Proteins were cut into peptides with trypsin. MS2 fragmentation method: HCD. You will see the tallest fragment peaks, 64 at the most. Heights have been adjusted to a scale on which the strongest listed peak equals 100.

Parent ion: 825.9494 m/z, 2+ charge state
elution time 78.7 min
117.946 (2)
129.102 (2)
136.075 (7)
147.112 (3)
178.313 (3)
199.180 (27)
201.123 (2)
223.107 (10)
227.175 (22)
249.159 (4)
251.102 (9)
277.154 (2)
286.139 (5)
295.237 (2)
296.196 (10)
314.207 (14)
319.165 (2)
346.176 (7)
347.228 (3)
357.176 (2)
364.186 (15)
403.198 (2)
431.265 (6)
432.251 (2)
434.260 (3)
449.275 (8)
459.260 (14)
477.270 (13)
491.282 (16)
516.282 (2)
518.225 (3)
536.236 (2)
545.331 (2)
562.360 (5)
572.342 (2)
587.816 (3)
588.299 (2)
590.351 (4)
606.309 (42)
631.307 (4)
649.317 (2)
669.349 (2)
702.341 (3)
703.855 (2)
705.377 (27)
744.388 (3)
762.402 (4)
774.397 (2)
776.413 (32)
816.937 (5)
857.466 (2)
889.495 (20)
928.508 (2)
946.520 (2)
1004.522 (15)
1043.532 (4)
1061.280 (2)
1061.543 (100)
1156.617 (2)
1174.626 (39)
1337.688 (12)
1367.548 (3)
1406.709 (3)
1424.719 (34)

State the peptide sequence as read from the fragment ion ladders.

Neutral precursor mass: 1649.884 Da, from m/z 825.9494 at charge 2+.

y series, read from the C-terminus, starting from water plus a proton (19.018):
y1 147.112: +128.094 = K
y3 347.228: +200.116 = a gap, perhaps L/I + S, or T + V
y4 434.260: +87.032 = S
y5 491.282: +57.022 = G
y6 606.309: +115.027 = perhaps D
y7 705.377: +99.068 = V
y8 776.413: +71.036 = A
y9 889.495: +113.082 = L/I
y10 1004.522: +115.027 = D
y11 1061.543: +57.021 = G
y12 1174.626: +113.083 = L/I
y13 1337.688: +163.062 = Y
y14 1424.719: +87.031 = S
From: last y ion; to: whole peptide (MH+); difference: 226.17 = perhaps L/I + L/I

We read the b series from the N-terminus, starting from a proton (1.007):
b2 227.175: +226.168 = perhaps L/I + L/I
b3 314.207: +87.032 = S
b4 477.270: +163.063 = Y
b5 590.351: +113.081 = L/I
b7 762.402: +172.051 = a gap, perhaps D + G
b9 946.520: +184.118 = a gap, perhaps A + L/I

These singly charged ions give only part of the sequence: (226.168 Da)SYLGDLAV(115.027 Da)GS(200.116 Da)K. Mass does not tell L from I, so L stands for either.

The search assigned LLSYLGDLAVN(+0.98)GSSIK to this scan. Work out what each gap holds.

226.168 Da is LL, whose residues add up to 226.168.
115.027 Da is N(+0.98), whose residues add up to 115.027.
200.116 Da is SI, whose residues add up to 200.116.
The peptide's calculated mass is 1649.888 Da.

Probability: 99%
Fragment assignments: 129.102 = y1-H2O, 136.075 = imm Y, 147.112 = y1, 199.180 = a2, 201.123 = LS internal, 223.107 = SY-CO internal, 227.175 = b2, 249.159 = YL-CO internal, 251.102 = SY internal, 277.154 = YL internal, 286.139 = LGD internal, 296.196 = b3-H2O, 314.207 = b3, 346.176 = LSY-H2O internal, 347.228 = y3, 357.176 = GDLA internal, 364.186 = LSY internal, 434.260 = y4, 449.275 = a4, 459.260 = b4-H2O, 477.270 = b4, 491.282 = y5, 562.360 = a5, 572.342 = b5-H2O, 587.816 = y12²⁺, 588.299 = y6-H2O, 590.351 = b5, 606.309 = y6, 669.349 = y13²⁺, 703.855 = y14-H2O²⁺, 705.377 = y7, 744.388 = b7-H2O, 762.402 = b7, 776.413 = y8, 816.937 = p-H2O²⁺, 889.495 = y9, 928.508 = b9-H2O, 946.520 = b9, 1004.522 = y10, 1043.532 = y11-H2O, 1061.543 = y11, 1156.617 = y12-H2O, 1174.626 = y12, 1337.688 = y13, 1406.709 = y14-H2O, 1424.719 = y14